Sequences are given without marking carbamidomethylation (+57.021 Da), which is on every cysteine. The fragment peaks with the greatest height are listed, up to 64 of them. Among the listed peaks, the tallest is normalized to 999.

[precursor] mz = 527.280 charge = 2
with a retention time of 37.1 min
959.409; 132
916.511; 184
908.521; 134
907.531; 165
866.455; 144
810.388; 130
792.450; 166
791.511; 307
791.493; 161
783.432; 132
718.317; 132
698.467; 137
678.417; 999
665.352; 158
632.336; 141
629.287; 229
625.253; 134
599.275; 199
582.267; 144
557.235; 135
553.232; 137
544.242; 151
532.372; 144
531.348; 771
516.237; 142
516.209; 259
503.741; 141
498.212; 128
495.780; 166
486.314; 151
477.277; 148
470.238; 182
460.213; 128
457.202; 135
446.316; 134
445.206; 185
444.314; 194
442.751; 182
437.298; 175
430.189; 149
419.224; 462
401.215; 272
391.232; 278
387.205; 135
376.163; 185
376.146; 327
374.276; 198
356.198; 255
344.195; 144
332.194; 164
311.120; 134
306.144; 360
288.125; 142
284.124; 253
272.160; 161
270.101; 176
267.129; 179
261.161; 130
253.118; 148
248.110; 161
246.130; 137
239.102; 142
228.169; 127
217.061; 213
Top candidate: M[Oxidation]DLFSALIK (confident)
Modifications: oxidation on M1 | Share of listed intensity explained: 18% | Cleavages seen: 4 of 8 | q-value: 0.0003 | Protein: (E3-independent) E2 ubiquitin-conjugating enzyme UBE2O (Ube2o, Q6ZPJ3) | Residues: 979-987 | Protein's organism: Mus musculus | Observed mass: 1052.545 Da
Matched peaks:
mz,ion
444.314,y4
531.348,y5
678.417,y6
791.511,y7

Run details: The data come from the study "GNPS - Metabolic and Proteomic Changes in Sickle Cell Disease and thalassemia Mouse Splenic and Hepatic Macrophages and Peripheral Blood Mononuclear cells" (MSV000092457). The sample material stems from Mus musculus. The study asks how macrophage metabolism and proteome are reprogrammed in two mouse models of beta-globin disorders: Berkeley sickle cell mice (Berk-ss) and beta-thalassemia mice (Hbbth3/+). Both are compared with background C57BL6/J mice. Spleen macrophages, liver macrophages and peripheral blood mononuclear cells were profiled by metabolomics and proteomics. Conditions of this sample: material: spleen macrophages; health: beta-thalassemia; genotype: Hbbth3/+ (heterozygous beta1/beta2 globin deletion). Proteins were subjected to digestion with trypsin. Acquisition instrument: timsTOF Pro 2.